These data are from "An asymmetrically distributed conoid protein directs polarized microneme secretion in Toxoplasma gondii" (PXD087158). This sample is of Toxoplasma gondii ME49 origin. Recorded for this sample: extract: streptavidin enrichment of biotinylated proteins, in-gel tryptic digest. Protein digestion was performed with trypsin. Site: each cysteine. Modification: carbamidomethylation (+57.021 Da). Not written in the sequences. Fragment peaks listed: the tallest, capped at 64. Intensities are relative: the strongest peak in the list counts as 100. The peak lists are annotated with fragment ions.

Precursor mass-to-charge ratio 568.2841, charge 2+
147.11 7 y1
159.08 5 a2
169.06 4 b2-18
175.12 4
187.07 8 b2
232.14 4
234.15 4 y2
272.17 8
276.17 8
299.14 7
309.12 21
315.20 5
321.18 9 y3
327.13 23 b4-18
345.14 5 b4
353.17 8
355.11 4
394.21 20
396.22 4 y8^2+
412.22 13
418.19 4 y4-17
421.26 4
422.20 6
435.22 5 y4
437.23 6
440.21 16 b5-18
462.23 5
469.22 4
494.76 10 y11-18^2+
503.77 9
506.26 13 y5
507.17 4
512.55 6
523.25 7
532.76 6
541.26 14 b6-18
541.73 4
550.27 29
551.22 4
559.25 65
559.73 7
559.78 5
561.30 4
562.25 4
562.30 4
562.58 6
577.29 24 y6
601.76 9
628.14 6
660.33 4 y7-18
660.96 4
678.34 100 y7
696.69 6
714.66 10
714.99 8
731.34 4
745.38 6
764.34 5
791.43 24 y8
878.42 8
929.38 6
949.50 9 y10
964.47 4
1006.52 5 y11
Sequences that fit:
- EGGTITAANSSK: 0.99
Calculated monoisotopic mass: 1134.5517 Da | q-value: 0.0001 | From protein: Acetyl-CoA acetyltransferase (TGME49_301120, A0A125YTZ3) | Species: Toxoplasma gondii | Precursor neutral mass: 1134.554 Da